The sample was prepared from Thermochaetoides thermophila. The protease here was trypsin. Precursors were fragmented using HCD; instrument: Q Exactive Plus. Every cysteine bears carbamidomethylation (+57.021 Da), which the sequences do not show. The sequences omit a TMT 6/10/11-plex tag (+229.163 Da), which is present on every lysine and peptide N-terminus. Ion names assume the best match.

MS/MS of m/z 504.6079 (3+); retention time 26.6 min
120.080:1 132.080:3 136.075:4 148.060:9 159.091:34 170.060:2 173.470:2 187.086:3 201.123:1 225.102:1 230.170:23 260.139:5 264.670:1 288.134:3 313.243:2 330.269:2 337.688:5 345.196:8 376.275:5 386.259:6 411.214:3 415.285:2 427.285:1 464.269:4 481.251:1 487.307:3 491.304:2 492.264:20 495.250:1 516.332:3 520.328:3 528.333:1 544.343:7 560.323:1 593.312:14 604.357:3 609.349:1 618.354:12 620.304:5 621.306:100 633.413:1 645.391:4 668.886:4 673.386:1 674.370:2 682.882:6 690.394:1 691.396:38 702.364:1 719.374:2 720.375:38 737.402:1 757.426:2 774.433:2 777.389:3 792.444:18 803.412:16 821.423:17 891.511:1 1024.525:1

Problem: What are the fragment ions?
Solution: 120.080 imm F, 148.060 y1, 159.091 imm W, 201.123 internal-VT, 230.170 tag ion, 260.139 internal-TW-CO, 288.134 internal-TW, 337.688 y3-NH3(2+), 345.196 b1, 464.269 a2, 487.307 y2-H2O, 492.264 b2, 544.343 internal-WK, 593.312 a3, 621.306 b3, 645.391 internal-TWK, 673.386 y3-H2O, 674.370 y3-NH3, 682.882 b7(2+), 691.396 y3, 702.364 b4-H2O, 720.375 b4, 774.433 y4-H2O, 792.444 y4, 803.412 b5-H2O, 821.423 b5, 891.511 y5

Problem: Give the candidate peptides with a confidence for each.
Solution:
  DFEVTWKE (99%)